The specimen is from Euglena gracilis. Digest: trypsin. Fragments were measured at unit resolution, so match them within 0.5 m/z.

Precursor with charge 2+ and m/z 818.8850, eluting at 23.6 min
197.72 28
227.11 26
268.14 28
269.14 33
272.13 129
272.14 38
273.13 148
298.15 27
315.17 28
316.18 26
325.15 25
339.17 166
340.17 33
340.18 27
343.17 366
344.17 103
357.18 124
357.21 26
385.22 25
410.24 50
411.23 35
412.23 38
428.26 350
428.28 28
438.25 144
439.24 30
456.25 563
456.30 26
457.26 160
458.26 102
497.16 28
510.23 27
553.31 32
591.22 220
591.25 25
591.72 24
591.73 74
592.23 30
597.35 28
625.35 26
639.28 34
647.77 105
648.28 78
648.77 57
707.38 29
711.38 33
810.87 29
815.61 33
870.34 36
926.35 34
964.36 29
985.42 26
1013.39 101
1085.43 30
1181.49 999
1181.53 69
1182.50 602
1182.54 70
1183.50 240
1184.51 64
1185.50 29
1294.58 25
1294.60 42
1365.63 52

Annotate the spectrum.
510.23 [y4] | 639.28 [y5 +E] | 926.35 [y8 +GDD] | 1013.39 [y9 +S] | 1181.49 [y11 +PA] | 591.22 [y11^2] | 1294.60 [y12 +L] | 647.77 [y12^2] | 1365.63 [y13 +A] | 272.13 [b3 +TAV] | 343.17 [b4 +A] | 456.25 [b5 +L] | 553.31 [b6 +P] | 711.38 [b8 +AS] | 325.15 [b4-H2O] | 438.25 [b5-H2O] | 315.17 [a4] | 428.26 [a5]

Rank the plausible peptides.
TAVALPASGDDEEYAK
Confidence in the match: 99%